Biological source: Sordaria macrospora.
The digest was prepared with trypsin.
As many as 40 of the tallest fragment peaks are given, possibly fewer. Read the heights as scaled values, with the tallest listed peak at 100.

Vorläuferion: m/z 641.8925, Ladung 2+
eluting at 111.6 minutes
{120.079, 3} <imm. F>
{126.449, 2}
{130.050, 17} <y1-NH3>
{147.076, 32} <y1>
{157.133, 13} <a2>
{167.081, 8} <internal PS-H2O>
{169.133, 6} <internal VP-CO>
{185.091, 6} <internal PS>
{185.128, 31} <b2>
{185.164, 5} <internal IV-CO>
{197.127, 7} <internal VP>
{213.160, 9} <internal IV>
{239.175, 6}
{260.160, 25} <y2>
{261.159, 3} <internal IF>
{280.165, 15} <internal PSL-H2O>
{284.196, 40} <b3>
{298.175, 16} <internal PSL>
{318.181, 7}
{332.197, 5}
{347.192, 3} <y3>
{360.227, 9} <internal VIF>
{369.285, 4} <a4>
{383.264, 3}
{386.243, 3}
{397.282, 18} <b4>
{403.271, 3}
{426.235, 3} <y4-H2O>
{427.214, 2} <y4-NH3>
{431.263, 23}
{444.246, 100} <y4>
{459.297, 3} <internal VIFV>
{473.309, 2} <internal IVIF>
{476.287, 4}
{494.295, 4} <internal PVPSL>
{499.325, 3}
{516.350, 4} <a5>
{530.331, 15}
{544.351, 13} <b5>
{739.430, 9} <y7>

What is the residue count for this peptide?
It contains 12 residues.

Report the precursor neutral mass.
1281.770 Da, calculated as (m/z − 1.00728) × 2.

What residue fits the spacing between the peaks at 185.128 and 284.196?
For a gap of 99.068, the match is valine (V), with residue mass 99.068.

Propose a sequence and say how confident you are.
1. AIVIFVPVPSLQ (0.99)

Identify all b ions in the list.
b2, b3, b4 and b5.

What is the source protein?
40S ribosomal protein S7 (SMACR_06672, A0A8S8ZP33), residues 63 to 74.